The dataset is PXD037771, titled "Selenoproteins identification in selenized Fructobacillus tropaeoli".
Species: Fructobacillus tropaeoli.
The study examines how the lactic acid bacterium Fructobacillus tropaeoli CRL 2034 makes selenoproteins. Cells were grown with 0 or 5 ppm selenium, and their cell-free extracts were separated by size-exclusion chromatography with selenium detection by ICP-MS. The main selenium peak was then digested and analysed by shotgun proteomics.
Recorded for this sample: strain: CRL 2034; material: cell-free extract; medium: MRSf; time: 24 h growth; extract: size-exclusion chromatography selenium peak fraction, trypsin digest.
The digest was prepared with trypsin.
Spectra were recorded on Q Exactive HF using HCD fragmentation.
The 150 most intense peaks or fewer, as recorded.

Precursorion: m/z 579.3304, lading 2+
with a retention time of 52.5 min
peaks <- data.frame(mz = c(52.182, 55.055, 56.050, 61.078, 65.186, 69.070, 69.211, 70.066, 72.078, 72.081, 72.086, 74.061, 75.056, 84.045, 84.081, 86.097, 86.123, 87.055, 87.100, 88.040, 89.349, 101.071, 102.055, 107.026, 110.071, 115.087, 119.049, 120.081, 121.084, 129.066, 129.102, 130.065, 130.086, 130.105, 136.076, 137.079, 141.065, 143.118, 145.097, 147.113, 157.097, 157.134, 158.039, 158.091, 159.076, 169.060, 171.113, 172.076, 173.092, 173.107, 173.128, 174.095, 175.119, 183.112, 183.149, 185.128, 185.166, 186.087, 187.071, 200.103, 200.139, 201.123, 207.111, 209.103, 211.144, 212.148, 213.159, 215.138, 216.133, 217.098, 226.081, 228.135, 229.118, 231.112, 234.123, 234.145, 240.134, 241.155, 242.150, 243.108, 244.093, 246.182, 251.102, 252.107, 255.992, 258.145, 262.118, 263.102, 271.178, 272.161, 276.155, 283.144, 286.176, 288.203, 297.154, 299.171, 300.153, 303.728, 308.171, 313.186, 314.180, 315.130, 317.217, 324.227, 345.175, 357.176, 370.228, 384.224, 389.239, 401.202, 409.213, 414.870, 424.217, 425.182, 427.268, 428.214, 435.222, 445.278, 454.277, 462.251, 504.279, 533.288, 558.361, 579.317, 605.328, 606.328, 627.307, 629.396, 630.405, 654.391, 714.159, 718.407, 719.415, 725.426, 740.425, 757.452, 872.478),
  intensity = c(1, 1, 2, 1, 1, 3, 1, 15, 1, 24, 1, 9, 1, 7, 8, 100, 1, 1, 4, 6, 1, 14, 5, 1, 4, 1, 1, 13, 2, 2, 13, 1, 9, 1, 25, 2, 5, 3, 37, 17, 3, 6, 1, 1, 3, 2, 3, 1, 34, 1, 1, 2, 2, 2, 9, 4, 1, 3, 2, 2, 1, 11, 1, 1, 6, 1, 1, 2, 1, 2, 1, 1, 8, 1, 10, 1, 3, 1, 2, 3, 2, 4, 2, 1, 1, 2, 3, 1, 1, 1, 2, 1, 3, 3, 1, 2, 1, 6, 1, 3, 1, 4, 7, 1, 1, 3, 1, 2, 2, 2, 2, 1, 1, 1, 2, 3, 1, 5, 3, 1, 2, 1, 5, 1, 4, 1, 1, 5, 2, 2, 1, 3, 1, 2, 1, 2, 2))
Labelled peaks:
m/z 72.08: imm. V
m/z 74.06: a1
m/z 84.05: imm. Q-NH3
m/z 84.08: imm. K-NH3
m/z 86.10: imm. L/I
m/z 87.10: imm. L/I 13C
m/z 88.04: imm. D
m/z 101.07: imm. Q
m/z 129.10: y1-H2O
m/z 130.09: y1-NH3
m/z 130.11: y1-H2O 13C
m/z 143.12: int AV-CO
m/z 145.10: a2
m/z 147.11: y1
m/z 157.13: int AL-CO
m/z 171.11: int AV
m/z 173.09: b2
m/z 174.10: b2 13C
m/z 185.13: int AL
m/z 200.10: int QA
m/z 201.12: int LD-CO
m/z 229.12: int LD
m/z 242.15: int IQ
m/z 244.09: int DQ
m/z 246.18: y2
m/z 286.18: b3
m/z 299.17: int QAV
m/z 300.15: int ALD
m/z 313.19: int QAI
m/z 315.13: int DQA
m/z 317.22: y3
m/z 357.18: int LDQ
m/z 384.22: int AIQA
m/z 401.20: b4
m/z 427.27: y4-H2O
m/z 428.21: int ALDQ
m/z 445.28: y4
m/z 558.36: y5
m/z 629.40: y6
m/z 630.41: y6 13C
m/z 740.43: y7-NH3
m/z 757.45: y7
m/z 872.48: y8
Candidate: TALDQAIQAVK [99%]
Modified residues: none
Molecular formula: C50H88N14O17
Calculated monoisotopic mass: 1156.6452 Da
Precursor error: +0.9 ppm
Matched intensity: 63%
Backbone bonds with an ion: 9 of 10
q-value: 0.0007
Order not shown by the fragments: T1-A2